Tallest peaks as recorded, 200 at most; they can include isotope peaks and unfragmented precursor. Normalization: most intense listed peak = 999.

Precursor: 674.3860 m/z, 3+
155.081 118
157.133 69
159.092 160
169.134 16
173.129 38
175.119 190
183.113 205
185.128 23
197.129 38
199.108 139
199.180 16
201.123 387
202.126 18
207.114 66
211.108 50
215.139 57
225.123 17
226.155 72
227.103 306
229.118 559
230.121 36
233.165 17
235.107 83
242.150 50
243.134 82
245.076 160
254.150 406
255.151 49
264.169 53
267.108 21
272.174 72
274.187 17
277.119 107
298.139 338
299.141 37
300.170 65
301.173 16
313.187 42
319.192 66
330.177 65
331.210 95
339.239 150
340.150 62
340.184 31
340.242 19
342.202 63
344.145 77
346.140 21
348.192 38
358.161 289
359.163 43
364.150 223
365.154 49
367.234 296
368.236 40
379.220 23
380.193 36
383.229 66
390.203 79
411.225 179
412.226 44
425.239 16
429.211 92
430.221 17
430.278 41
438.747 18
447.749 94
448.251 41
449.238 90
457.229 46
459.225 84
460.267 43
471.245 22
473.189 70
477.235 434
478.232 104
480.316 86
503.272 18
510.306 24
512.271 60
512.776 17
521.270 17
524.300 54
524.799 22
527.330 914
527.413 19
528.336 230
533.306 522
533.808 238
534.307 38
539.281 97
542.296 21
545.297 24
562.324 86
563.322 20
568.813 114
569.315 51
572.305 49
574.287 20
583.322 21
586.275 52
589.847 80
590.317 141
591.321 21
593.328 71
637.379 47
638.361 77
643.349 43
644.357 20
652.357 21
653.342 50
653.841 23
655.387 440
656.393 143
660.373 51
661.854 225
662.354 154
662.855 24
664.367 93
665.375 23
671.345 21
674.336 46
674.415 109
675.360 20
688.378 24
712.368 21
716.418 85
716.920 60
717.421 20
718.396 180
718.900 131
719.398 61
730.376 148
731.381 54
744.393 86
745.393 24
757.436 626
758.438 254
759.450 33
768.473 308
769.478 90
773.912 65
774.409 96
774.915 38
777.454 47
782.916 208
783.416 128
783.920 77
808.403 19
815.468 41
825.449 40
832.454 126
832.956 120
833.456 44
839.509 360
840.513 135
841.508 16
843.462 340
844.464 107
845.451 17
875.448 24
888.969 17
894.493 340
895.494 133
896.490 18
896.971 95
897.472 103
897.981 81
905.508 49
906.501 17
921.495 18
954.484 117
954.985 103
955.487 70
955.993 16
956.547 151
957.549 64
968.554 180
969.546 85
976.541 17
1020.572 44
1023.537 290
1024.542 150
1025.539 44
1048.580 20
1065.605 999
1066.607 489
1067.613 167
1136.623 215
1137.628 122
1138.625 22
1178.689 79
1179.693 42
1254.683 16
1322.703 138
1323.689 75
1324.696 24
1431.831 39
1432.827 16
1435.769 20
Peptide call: ISFEIPGVLPEAIQPVGVR (prob. 0.99)
Molecular formula: C94H153N23O26 | Matched intensity: 56% | Bonds covered: 16 of 18 | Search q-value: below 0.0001 | From protein: 40-residue YVTN family beta-propeller repeat protein (Pden_0027, A1AY00) | Position in protein: 217-235 | Organism: Paracoccus denitrificans | Order not shown by the fragments: I1-S2, P6-G7
Matched peaks: 155.081: int(PG), 157.133: int(AI-CO), 169.134: int(PV-CO), 173.129: a2, 175.119: y1, 183.113: b2-H2O, 185.128: int(AI), 197.129: int(PV), 199.108: int(PE-CO), 201.123: b2, 202.126: b2 isotope, 207.114: int(SF-CO), 215.139: int(EI-CO), 225.123: int(EI-H2O), 227.103: int(PE), 235.107: int(SF), 242.150: int(IQ), 243.134: int(EI), 254.150: int(PGV), 255.151: int(PGV) isotope, 264.169: y5^2+, 274.187: y2, 277.119: int(FE), 298.139: int(PEA), 299.141: int(PEA) isotope, 313.187: int(AIQ), 331.210: y3, 340.184: int(EIP), 346.140: int(SFE-H2O), 348.192: b3, 364.150: int(SFE), 365.154: int(SFE) isotope, 367.234: int(IPGV), 368.236: int(IPGV) isotope, 390.203: int(FEI), 411.225: int(LPEA), 412.226: int(LPEA) isotope, 430.278: y4, 449.238: a4, 459.225: b4-H2O, 477.235: b4, 510.306: y5-NH3, 524.300: y10-H2O^2+, 524.799: y10-H2O^2+ isotope, 527.330: y5, 528.336: y5 isotope, 533.306: y10^2+, 533.808: y10^2+ isotope, 534.307: y10^2+ 2nd isotope, 539.281: int(PEAIQ), 562.324: a5, 563.322: a5 isotope, 572.305: b5-H2O, 589.847: y11^2+, 590.317: b5, 591.321: b5 isotope, 593.328: int(PGVLPE), 638.361: y6-NH3, 655.387: y6, 656.393: y6 isotope, 716.418: y14^2+, 716.920: y14^2+ isotope, 717.421: y14^2+ 2nd isotope, 744.393: b7, 745.393: b7 isotope, 768.473: y7, 769.478: y7 isotope, 815.468: a8, 825.449: b8-H2O, 839.509: y8, 840.513: y8 isotope, 843.462: b8, 844.464: b8 isotope, 956.547: b9, 957.549: b9 isotope, 968.554: y9, 1048.580: y10-NH3, 1065.605: y10, 1066.607: y10 isotope, 1067.613: y10 2nd isotope, 1178.689: y11, 1179.693: y11 isotope, 1431.831: y14, 1432.827: y14 isotope
Probably mixed in: LDEVELWLEHPSLWVR [z=3] - 229.118: b2, 358.161: b3, 457.229: b4, 460.267: y3, 586.275: b5, 757.436: y6, 894.493: y7, 1023.537: y8, 1136.623: y9, 1322.703: y10

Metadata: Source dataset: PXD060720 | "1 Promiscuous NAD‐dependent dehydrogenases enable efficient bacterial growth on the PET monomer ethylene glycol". The sample was sourced from Paracoccus denitrificans SD1. Cell pellets lysed in detergent with heat and sonication, reduced (TCEP), alkylated (iodoacetamide), SP3 cleanup and tryptic digest, C18 desalting; nanoLC C18 reversed-phase, Orbitrap, data-independent acquisition. Conditions of this sample: material: cells. Protease used: trypsin. Data were collected with HCD fragmentation on Orbitrap Exploris 480.